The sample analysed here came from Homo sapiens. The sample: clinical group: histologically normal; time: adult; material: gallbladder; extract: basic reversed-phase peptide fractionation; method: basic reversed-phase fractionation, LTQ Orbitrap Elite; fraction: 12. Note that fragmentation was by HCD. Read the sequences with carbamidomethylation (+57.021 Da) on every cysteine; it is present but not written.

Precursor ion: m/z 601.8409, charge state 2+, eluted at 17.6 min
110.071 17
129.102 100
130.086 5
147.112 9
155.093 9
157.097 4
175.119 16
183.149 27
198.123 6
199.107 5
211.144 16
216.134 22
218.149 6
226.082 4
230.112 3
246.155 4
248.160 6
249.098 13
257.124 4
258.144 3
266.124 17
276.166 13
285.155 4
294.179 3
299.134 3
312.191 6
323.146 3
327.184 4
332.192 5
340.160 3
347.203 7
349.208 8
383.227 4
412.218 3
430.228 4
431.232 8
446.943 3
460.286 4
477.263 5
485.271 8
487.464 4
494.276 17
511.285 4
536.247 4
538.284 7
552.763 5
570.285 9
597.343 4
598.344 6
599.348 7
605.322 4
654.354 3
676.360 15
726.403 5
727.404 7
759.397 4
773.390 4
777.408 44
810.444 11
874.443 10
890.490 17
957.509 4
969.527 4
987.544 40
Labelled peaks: {"y1-H2O": 129.102, "y1-NH3": 130.086, "y1": 147.112, "b2-H2O": 198.123, "b2-NH3": 199.107, "b2": 216.134, "y2": 248.160, "internal-PLT-H2O": 294.179, "internal-PLT": 312.191, "y3": 349.208, "internal-PLTA": 383.227, "y4": 477.263, "y9-H2O^2": 485.271, "y9^2": 494.276, "internal-PLTAQ": 511.285, "y5": 605.322, "y6": 676.360, "y7-H2O": 759.397, "y7": 777.408, "y8": 890.490, "y9-H2O": 969.527, "y9": 987.544}
Proposed peptide: SKPLTAQQTTK [0.99]
Mods: none
Elemental formula: C51H91N15O18
Theoretical neutral mass: 1201.6667 Da
Mass error: +0.5 ppm
Bonds covered: 9 of 10
Organism: Homo sapiens
Residues the ladder does not order: S1-K2